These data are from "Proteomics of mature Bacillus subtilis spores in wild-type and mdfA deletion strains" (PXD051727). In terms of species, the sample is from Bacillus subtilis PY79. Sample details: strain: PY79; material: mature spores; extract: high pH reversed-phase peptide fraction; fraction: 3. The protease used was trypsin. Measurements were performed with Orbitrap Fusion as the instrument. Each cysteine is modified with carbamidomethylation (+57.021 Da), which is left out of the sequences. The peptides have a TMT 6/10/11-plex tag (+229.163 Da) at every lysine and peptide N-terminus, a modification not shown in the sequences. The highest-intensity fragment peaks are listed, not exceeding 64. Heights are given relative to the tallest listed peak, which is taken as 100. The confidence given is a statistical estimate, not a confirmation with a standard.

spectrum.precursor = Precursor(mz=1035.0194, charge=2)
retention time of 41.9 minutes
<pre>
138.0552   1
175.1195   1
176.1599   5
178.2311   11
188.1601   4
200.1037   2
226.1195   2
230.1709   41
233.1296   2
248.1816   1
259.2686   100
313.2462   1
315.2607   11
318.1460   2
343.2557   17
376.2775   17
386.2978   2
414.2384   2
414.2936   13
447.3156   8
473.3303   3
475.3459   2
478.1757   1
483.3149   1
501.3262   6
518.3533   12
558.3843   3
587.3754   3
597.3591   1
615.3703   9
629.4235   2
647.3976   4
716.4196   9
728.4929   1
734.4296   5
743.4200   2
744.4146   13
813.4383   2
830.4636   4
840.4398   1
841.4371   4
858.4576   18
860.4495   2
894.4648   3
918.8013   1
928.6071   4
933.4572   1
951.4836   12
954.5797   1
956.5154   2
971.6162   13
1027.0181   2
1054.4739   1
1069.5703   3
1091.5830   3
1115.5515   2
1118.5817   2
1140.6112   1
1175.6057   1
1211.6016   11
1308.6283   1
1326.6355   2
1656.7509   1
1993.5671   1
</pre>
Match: LASNENPYGCSEAAK, 99%
Theoretical neutral mass: 2068.0301 Da
Cleavages seen: 13 of 14
Organism: Bacillus subtilis
Measured neutral mass: 2068.024 Da
Order not shown by the fragments: P7-Y8
Fragment matches: 376.2775 is y1 +K, 447.3156 is y2 +A, 518.3533 is y3 +A, 647.3976 is y4 +E, 734.4296 is y5 +S, 894.4648 is y6 +C, 951.4836 is y7 +G, 1211.6016 is y9 +PY, 343.2557 is b1 +L, 414.2936 is b2 +A, 501.3262 is b3 +S, 615.3703 is b4 +N, 744.4146 is b5 +E, 858.4576 is b6 +N, 1118.5817 is b8 +PY, 1175.6057 is b9 +G, 716.4196 is y5-H2O, 1308.6283 is y10-NH3, 483.3149 is b3-H2O, 597.3591 is b4-H2O, 840.4398 is b6-H2O, 841.4371 is b6-NH3, 315.2607 is a1, 386.2978 is a2, 473.3303 is a3, 587.3754 is a4, 830.4636 is a6, 318.1460 is PYG internal, 478.1757 is PYGC internal, 230.1709 is whole tag